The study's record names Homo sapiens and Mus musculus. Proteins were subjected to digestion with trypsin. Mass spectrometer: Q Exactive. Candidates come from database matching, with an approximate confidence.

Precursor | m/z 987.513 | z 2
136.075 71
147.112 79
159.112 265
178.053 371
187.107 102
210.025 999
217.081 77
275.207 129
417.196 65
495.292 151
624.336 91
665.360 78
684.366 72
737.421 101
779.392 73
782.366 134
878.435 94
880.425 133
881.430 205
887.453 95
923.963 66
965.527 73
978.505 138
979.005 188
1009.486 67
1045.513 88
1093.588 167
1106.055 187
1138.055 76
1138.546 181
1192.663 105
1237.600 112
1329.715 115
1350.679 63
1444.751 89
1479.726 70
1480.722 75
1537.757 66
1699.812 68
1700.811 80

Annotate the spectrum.
136.075 imm(Y), 147.112 y1, 217.081 internal SE, 275.207 y2, 417.196 b4, 495.292 y4, 624.336 y5, 665.360 y11^2+, 737.421 y6, 782.366 b7, 881.430 b8, 887.453 y15^2+, 965.527 y8, 978.505 precursor-18^2+, 979.005 precursor-17^2+, 1009.486 b9, 1093.588 y9, 1138.546 b10, 1192.663 y10, 1237.600 b11, 1329.715 y11, 1350.679 b12, 1444.751 y12, 1479.726 b13, 1480.722 b13 iso1, 1699.812 b15, 1700.811 b15 iso1

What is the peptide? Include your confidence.
LSSELN(+0.98)HVQEVLEGYKK (0.99)

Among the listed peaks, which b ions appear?
b4, b7, b8, b9, b10, b11, b12, b13 and b15.

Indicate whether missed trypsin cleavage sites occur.
Yes, 1: after K16.

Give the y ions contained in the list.
y1, y2, y4, y5, y6, y8, y9, y10, y11, y12 and y15.

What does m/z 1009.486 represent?
m/z 1009.486 is identified as b9, representing the first 9 residues (LSSELNHVQ), charge 1+.